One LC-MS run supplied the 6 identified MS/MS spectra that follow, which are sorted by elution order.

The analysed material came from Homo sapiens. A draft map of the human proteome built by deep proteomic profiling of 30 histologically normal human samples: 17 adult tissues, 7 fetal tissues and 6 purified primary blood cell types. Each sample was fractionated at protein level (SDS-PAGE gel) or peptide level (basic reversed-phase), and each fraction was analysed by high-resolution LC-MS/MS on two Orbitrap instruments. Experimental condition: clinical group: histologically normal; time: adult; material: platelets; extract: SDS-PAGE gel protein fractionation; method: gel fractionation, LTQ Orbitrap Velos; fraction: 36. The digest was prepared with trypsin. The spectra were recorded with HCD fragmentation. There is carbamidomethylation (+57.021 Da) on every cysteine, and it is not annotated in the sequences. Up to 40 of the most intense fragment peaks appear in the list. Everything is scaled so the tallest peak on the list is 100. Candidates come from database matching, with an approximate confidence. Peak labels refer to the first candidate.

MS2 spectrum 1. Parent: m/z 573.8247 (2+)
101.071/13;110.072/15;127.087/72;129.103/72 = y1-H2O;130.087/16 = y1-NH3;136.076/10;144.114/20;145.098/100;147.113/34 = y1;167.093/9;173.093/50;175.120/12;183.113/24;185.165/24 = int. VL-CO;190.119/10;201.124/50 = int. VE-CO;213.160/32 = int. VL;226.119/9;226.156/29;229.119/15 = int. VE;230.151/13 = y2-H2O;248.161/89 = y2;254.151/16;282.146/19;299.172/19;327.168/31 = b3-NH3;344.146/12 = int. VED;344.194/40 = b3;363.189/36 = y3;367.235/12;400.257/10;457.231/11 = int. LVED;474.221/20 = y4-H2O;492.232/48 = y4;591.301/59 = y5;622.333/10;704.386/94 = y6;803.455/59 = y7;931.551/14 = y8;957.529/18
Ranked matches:
- [+43.0058]-TAKVLVEDTK (prob. 98%)
PTMs: carbamylation on the N-terminus
Mass error: +4.9 ppm

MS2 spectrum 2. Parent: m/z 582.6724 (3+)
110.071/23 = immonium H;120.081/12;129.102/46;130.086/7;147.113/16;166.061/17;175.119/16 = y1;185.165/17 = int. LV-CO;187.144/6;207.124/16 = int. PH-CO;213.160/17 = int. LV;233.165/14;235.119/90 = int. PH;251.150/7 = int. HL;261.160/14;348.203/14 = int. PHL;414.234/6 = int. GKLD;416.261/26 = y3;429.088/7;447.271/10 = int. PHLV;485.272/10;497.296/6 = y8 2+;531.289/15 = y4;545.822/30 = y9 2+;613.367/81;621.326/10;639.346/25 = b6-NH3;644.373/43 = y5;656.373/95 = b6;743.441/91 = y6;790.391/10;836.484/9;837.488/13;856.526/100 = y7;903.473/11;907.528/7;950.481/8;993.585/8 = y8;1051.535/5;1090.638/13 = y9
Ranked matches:
- [+43.0058]-KAGKLDPHLVLDQLR (prob. 98%)
PTMs: carbamylation on the N-terminus
Mass error: +0.3 ppm

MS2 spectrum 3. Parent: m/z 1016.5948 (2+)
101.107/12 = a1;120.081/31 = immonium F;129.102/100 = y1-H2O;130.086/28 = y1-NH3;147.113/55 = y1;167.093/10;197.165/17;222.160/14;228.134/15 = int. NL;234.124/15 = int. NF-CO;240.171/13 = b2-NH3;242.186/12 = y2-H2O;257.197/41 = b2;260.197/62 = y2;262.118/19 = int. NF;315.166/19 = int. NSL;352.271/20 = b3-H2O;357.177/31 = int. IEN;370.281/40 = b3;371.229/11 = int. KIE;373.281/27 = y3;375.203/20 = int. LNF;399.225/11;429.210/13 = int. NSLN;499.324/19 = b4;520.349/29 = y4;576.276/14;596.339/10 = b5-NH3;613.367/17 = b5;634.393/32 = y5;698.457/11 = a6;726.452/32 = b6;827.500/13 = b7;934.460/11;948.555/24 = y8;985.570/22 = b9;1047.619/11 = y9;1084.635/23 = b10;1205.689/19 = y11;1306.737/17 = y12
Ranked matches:
- KKIENLTSAVNSLNFIIK (prob. 99%)
PTMs: none
Mass error: +1.1 ppm

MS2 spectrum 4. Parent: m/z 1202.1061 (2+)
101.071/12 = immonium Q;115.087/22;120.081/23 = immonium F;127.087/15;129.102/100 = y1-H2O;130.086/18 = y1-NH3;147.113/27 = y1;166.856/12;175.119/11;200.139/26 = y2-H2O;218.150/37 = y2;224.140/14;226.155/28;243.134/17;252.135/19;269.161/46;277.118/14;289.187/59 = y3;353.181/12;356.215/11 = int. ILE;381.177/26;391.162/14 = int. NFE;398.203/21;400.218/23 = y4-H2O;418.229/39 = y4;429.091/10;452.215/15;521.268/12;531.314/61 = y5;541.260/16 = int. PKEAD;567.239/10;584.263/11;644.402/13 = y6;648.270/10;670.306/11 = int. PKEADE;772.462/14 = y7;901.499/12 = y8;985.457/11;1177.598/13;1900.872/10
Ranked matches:
- [+43.0058]-AKPKEADESLNFEEQILEAAK (prob. 85%)
PTMs: carbamylation on the N-terminus
Mass error: +0.5 ppm

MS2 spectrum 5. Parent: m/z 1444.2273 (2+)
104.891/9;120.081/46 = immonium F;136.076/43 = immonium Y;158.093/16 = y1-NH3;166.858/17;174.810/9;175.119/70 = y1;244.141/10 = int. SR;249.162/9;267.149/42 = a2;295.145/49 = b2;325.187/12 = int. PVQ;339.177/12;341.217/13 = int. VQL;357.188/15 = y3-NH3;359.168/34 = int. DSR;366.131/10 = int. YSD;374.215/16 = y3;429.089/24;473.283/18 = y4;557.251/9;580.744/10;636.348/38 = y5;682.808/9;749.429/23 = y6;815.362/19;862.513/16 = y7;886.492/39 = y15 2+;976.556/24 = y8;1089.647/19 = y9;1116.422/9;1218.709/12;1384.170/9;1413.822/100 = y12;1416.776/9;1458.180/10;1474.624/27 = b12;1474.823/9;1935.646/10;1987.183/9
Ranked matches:
- FFYSDQNVDSRDPVQLNLLYVQAR (prob. 90%)
PTMs: none
Mass error: +3.5 ppm

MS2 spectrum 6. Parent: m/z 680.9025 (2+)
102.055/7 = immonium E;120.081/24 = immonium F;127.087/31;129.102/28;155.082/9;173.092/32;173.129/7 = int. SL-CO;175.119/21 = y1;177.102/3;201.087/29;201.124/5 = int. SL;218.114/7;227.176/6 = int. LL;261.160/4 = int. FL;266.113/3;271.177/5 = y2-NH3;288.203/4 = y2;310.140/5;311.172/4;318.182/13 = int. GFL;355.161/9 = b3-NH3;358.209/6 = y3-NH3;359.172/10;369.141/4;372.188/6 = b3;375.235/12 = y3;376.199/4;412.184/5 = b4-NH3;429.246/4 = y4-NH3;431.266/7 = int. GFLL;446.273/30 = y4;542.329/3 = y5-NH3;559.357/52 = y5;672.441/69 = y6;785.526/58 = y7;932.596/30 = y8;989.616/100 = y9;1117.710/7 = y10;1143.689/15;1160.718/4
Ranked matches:
- [+43.0058]-AEKGFLLLASLR (prob. 90%)
- AEK[+43.0058]GFLLLASLR (prob. 10%)
PTMs: carbamylation on the N-terminus
Mass error: +2.2 ppm